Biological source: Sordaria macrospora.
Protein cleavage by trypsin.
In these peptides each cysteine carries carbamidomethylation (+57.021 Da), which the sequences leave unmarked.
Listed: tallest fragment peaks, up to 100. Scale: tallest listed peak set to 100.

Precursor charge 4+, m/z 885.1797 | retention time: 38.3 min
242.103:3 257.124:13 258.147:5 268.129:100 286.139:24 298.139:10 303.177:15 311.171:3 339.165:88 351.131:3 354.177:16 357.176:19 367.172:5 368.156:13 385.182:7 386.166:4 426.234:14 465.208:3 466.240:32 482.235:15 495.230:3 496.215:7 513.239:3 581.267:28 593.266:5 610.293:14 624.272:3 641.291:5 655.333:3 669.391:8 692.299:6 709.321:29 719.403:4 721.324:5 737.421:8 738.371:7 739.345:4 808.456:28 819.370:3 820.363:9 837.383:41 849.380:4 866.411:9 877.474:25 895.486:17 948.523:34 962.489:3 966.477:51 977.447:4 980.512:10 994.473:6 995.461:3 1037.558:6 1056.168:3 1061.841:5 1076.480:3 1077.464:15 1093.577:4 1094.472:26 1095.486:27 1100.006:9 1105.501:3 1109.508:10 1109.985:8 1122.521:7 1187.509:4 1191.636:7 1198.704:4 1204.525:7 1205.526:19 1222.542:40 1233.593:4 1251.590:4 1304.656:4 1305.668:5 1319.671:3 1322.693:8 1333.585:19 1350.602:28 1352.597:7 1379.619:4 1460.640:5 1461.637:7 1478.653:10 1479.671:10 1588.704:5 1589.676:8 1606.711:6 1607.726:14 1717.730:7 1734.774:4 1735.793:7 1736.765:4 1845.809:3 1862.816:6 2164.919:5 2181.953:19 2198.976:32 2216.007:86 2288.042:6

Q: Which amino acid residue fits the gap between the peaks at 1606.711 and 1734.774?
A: The match is glutamine (Q): gap 128.063, residue mass 128.059.

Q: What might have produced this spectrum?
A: [Acetyl]-AATAPAEKPTIASAPQQQQQQQQQEQQDYQR
Certainty: 0.99

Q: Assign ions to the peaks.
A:
268.129	b_3-H2O
339.165	b_4-H2O
2216.007	y_17
837.383	y_6
1222.542	y_9
466.240	y_3
2198.976	y_17-NH3
709.321	y_5
581.267	y_4
1350.602	y_10
286.139	b_3
1333.585	y_10-NH3
357.176	b_4
1205.526	y_9-NH3
354.177	internal-PQQ
303.177	y_2
482.235	internal-PQQQ
1077.464	y_8-NH3
426.234	internal-PAEK
610.293	internal-PQQQQ
257.124	internal-QQ
368.156	internal-QQE-H2O
298.139	internal-PAE
980.512	b_10
1478.653	y_11
820.363	y_6-NH3
1322.693	b_14
385.182	internal-QQQ
1461.637	y_11-NH3
1204.525	y_9-H2O
1606.711	y_12
692.299	y_5-NH3
1460.640	y_11-H2O
258.147	a_3
1305.668	b_14-NH3
1588.704	y_12-H2O
1734.774	y_13
386.166	internal-QQE
1093.577	b_11
962.489	b_10-H2O
513.239	internal-QQQQ
1076.480	y_8-H2O
1845.809	y_14-NH3
819.370	y_6-H2O

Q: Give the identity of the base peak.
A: That peak, m/z 268.129, is b_3-H2O: the first 3 residues (AAT), charge 1+ after loss of water.

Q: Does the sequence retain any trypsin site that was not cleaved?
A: No missed sites.

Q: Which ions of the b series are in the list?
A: b3, b4, b10, b11 and b14.